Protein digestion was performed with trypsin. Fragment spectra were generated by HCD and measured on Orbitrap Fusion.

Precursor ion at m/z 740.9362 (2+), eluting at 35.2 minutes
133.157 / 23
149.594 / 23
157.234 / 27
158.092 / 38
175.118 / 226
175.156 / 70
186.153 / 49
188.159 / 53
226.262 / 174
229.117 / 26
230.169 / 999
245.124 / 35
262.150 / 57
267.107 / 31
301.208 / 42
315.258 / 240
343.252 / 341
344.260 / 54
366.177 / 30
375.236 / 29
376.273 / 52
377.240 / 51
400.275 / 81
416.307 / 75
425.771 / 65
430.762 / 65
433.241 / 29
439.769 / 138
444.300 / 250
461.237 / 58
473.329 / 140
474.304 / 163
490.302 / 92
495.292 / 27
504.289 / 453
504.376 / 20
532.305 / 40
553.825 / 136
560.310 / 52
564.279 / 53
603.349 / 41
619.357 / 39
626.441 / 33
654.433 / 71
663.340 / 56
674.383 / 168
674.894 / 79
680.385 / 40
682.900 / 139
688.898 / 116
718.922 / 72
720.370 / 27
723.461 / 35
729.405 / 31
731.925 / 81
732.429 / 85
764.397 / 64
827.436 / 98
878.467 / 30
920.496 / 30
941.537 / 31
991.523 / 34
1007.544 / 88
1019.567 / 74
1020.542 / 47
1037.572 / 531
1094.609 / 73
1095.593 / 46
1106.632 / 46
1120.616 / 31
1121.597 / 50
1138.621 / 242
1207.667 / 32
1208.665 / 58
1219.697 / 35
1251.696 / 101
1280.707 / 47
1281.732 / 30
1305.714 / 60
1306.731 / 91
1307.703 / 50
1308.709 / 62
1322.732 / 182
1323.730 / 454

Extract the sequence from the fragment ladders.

With m/z 740.9362 and charge 2+, the precursor has a neutral mass of 1479.858 Da.

Take water plus a proton (19.018) as the start and read the y series from the C-terminus:
y1 175.118: +156.100 = R
y2 262.150: +87.032 = S
y3 375.236: +113.086 = L/I
y4 474.304: +99.068 = V
y5 603.349: +129.045 = E
y7 827.436: +224.087 = perhaps H + S (order unknown)
y9 1037.572: +210.136 = perhaps L/I + P (order unknown)
y10 1138.621: +101.049 = T
From the end of the y ladder to the whole peptide (MH+): 342.24 = L/I with the terminal +229.16

b-ion series, N-terminus onward, starting at 1.007 (a proton):
b1 343.252: +342.245 = L/I with the terminal +229.16
b2 444.300: +101.048 = T
b4 654.433: +210.133 = perhaps L/I + P (order unknown)
b ion 1106.632: +452.199 = residues left unassigned
b ion 1306.731: +200.099 = perhaps A + E, or L/I + S, or T + V (order unknown)
Step from the final b ion to the whole peptide (MH+ - H2O): 156.12 = R

The steps fix [TMT6plex]-LT{210.133}{224.087}EVLSR, where a mass stands for residues that they leave open. Read L as L or I.

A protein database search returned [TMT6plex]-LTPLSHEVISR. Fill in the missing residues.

210.133 = PL (calculated 210.137)
224.087 = SH (calculated 224.091)
Whole peptide: calculated 1479.861 Da, measured 1479.858.

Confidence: 0.99
Ion assignments: 230.17 intact tag, 1037.57 y9, 504.29 b7++, 343.25 b1, 444.30 b2, 1138.62 y10, 315.26 a1, 175.12 y1, 474.30 y4, 439.77 b6++, 553.83 b8++, 827.44 y7, 1306.73 b10, 732.43 prec-NH3++, 731.93 prec-H2O++, 416.31 a2, 1019.57 y9-H2O, 654.43 b4, 430.76 b6-H2O++, 262.15 y2, 663.34 int. PLSHEV, 564.28 int. PLSHE, 1121.60 y10-NH3, 1020.54 y9-NH3, 1106.63 b8, 603.35 y5, 158.09 y1-NH3, 245.12 y2-NH3, 723.46 b5-H2O, 626.44 a4, 267.11 int. HE, 1120.62 y10-H2O, 366.18 int. HEV, 375.24 y3, 495.29 b7-H2O++, 229.12 int. EV